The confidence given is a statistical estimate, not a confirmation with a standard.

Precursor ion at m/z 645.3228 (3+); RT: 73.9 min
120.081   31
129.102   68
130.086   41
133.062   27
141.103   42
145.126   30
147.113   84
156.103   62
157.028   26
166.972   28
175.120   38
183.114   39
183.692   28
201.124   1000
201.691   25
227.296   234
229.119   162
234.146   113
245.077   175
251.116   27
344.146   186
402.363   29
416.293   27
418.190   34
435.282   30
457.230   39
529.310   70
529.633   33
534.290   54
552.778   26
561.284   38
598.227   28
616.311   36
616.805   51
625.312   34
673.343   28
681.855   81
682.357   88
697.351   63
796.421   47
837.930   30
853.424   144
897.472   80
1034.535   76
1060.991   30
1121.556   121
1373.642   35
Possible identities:
1. DIDEVLQSHTVYSNVSK (prob. 99%)
Modifications: none | Theoretical neutral mass: 1932.9429 Da | Precursor error: +1.9 ppm | Share of listed intensity explained: 74% | Backbone bonds with an ion: 12 of 16 | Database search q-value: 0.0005
Fragment annotation:
120.081   31 [unknown]
129.102   68 [y_1-H2O]
130.086   41 [y_1-NH3]
133.062   27 [unknown]
141.103   42 [unknown]
145.126   30 [unknown]
147.113   84 [y_1]
156.103   62 [unknown]
157.028   26 [unknown]
166.972   28 [unknown]
175.120   38 [unknown]
183.114   39 [unknown]
183.692   28 [unknown]
201.124   1000 [a_2]
201.691   25 [unknown]
227.296   234 [unknown]
229.119   162 [b_2]
234.146   113 [y_2]
245.077   175 [DE internal]
251.116   27 [unknown]
344.146   186 [b_3]
402.363   29 [unknown]
416.293   27 [unknown]
418.190   34 [unknown]
435.282   30 [unknown]
457.230   39 [IDEV internal]
529.310   70 [unknown]
529.633   33 [unknown]
534.290   54 [y_5]
552.778   26 [unknown]
561.284   38 [y_10++]
598.227   28 [unknown]
616.311   36 [y_11-H2O++]
616.805   51 [y_11-NH3++]
625.312   34 [y_11++]
673.343   28 [y_12-NH3++]
681.855   81 [y_12++]
682.357   88 [y_12++ 13C]
697.351   63 [y_6]
796.421   47 [y_7]
837.930   30 [unknown]
853.424   144 [y_15++]
897.472   80 [y_8]
1034.535   76 [y_9]
1060.991   30 [unknown]
1121.556   121 [y_10]
1373.642   35 [unknown]

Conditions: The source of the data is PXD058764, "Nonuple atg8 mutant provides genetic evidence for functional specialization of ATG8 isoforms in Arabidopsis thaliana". The specimen is from Arabidopsis thaliana. Recorded for this sample: strain: Col-0; material: seedlings, 7-day-old; extract: streptavidin pull-down of biotinylated proteins, on-bead trypsin digest. The proteins underwent trypsin digestion. MS instrument: Orbitrap Exploris 480 | fragmentation: HCD.